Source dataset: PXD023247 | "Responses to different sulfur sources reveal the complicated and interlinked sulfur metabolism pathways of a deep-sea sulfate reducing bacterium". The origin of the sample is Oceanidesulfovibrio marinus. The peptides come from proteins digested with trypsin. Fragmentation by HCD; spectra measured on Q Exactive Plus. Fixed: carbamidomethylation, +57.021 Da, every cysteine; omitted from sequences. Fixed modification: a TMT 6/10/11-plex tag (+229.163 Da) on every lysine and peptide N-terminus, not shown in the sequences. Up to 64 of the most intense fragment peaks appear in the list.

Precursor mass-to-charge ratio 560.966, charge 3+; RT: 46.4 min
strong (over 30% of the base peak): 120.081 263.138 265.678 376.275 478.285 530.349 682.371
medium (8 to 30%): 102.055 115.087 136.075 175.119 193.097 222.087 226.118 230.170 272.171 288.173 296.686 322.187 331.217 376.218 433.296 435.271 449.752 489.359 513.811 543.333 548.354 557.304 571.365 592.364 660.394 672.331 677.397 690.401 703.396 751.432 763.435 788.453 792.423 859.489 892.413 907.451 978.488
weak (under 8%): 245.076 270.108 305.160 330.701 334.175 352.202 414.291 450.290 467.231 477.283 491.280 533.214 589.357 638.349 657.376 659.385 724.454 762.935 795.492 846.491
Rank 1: TFPQADDELLFR
Est. probability: 99%
Mods: only the fixed ones
Formula: C74[13C]4H118N17[15N]O23
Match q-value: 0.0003
Neutral mass: 1679.876 Da
Matched peaks: 175.119: y1 +R | 322.187: y2 +F | 435.271: y3 +L | 548.354: y4 +L | 677.397: y5 +E | 792.423: y6 +D | 907.451: y7 +D | 978.488: y8 +A | 331.217: b1 +T | 478.285: b2 +F | 703.396: b4 +PQ | 305.160: y2-NH3 | 659.385: y5-H2O | 450.290: a2 | 102.055: imm E | 120.081: imm F | 230.170: tag ion